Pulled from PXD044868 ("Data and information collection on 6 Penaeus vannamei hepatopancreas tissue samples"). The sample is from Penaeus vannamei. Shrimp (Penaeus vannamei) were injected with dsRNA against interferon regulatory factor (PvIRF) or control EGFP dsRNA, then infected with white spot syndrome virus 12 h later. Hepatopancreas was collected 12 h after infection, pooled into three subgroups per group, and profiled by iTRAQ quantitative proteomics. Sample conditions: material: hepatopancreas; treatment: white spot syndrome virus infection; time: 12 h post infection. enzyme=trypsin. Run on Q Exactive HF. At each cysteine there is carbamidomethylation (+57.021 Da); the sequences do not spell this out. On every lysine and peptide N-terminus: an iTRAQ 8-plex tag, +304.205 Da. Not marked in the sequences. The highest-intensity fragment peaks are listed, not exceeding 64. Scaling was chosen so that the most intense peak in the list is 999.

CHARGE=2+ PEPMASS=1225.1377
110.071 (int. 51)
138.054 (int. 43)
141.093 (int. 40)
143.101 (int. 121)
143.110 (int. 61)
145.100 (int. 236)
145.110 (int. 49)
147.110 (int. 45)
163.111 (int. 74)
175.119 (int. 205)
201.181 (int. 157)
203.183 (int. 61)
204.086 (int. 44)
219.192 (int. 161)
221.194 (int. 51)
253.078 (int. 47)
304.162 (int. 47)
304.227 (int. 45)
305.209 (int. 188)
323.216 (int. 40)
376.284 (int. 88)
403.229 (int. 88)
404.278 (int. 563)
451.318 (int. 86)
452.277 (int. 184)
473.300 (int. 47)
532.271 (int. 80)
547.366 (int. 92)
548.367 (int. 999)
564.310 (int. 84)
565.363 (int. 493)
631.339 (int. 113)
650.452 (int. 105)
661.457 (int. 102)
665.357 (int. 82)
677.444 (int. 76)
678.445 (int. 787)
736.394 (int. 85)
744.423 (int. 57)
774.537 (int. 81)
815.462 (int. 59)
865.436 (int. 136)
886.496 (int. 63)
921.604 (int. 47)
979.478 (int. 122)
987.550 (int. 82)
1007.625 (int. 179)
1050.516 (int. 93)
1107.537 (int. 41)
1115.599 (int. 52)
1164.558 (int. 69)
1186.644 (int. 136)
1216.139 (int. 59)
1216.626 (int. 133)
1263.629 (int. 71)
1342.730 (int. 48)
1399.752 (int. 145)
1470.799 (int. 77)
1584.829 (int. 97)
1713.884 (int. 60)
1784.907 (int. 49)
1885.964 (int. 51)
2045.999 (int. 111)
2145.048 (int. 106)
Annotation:
  175.119 y_1+ +R
  304.162 y_2+ +E
  403.229 y_3+ +V
  532.271 y_4+ +E
  631.339 y_5+ +V
  744.423 y_6+ +I
  815.462 y_7+ +A
  886.496 y_8+ +A
  987.550 y_9+ +T
  1115.599 y_10+ +Q
  1186.644 y_11+ +A
  1342.730 y_13+ +GV
  1399.752 y_14+ +G
  1470.799 y_15+ +A
  1584.829 y_16+ +N
  1713.884 y_17+ +E
  1784.907 y_18+ +A
  1885.964 y_19+ +T
  2045.999 y_20+ +C
  404.278 b_1+ +V
  564.310 b_2+ +C
  665.357 b_3+ +T
  736.394 b_4+ +A
  865.436 b_5+ +E
  979.478 b_6+ +N
  1050.516 b_7+ +A
  1107.537 b_8+ +G
  1164.558 b_9+ +G
  1263.629 b_10+ +V
  376.284 a_1+
  1216.139 prec-H2O++
  1216.626 prec-NH3++
  305.209 whole tag
Suggested sequence: VCTAENAGGVAQTAAIVEVER
Match confidence: 0.99
Other candidates: n/a
Modified residues: only the fixed ones
Molecular formula: C95[13C]7H173N30[15N]O36S
Calculated monoisotopic mass: 2448.2585 Da
Error: +0.9 ppm
Matched intensity: 42%
Bonds covered: 20 of 20
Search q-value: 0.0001
From protein: Putative basement membrane-specific heparan sulfate proteoglycan core protein isoform X11 (C7M84_005268, A0A3R7SUV3)
Location: 972-992
Taxon: Penaeus vannamei
Specificity: one end was not made by the enzyme
Order not fixed by the main ion series: none